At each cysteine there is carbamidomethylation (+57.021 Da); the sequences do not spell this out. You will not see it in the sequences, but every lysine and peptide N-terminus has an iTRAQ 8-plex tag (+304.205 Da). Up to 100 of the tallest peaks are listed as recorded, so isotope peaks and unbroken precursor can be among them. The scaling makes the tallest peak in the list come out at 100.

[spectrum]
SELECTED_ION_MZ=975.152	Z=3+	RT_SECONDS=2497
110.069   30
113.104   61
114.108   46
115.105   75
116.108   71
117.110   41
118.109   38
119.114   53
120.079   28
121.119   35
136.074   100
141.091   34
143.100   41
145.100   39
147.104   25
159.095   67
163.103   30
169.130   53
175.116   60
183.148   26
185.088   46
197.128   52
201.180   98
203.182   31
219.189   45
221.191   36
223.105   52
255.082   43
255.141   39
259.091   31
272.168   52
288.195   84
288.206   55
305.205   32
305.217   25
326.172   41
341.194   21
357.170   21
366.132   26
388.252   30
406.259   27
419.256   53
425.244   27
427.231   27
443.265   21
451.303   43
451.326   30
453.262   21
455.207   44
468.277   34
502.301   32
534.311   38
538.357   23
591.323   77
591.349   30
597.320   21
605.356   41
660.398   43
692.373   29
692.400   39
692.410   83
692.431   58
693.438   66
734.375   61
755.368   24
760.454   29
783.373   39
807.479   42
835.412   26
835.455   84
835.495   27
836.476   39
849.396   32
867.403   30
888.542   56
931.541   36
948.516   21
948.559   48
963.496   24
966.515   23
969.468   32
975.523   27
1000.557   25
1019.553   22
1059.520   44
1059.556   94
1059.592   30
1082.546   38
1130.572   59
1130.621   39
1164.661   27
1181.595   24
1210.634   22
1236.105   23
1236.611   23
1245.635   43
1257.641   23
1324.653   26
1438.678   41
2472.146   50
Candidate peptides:
* TAGGPFITTSYDYDAPIDEYGLPR	firm, 99%
Mods: only the fixed ones
Chemical formula: C126[13C]7H195N30[15N]O43
Theoretical neutral mass: 2922.4230 Da
Matched intensity: 32%
Bond coverage: 12 of 23
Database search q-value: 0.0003
Precursor neutral mass: 2922.434 Da
Order not fixed by the main ion series: A2-G3, P5-F6, T8-Y13, P16-I17, E19-L22
Peaks accounted for: 136.074 (Y immonium) | 1059.556 (y(9)+) | 835.455 (b(6)+) | 115.105 (tag reporter) | 116.108 (tag reporter) | 734.375 (y(6)+) | 113.104 (tag reporter) | 175.116 (y(1)+) | 1130.572 (y(10)+) | 119.114 (tag reporter) | 272.168 (y(2)+) | 948.559 (b(7)+) | 114.108 (tag reporter) | 455.207 (int. PIDE) | 1245.635 (y(11)+) | 117.110 (tag reporter) | 255.141 (y(2)-NH3+) | 534.311 (b(3)+) | 118.109 (tag reporter) | 121.119 (tag reporter) | 969.468 (p-NH3+++) | 849.396 (y(7)+) | 591.349 (b(4)+) | 406.259 (b(1)+) | 425.244 (y(4)-NH3+)

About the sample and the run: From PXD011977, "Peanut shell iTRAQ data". In terms of species, the sample is from Arachis hypogaea. Experimental condition: run type: fraction series; material: shell; extract: high-pH reversed-phase peptide fraction; itraq channels: mixed treatment conditions. Proteins were cut into peptides with trypsin. Spectra from TripleTOF 5600.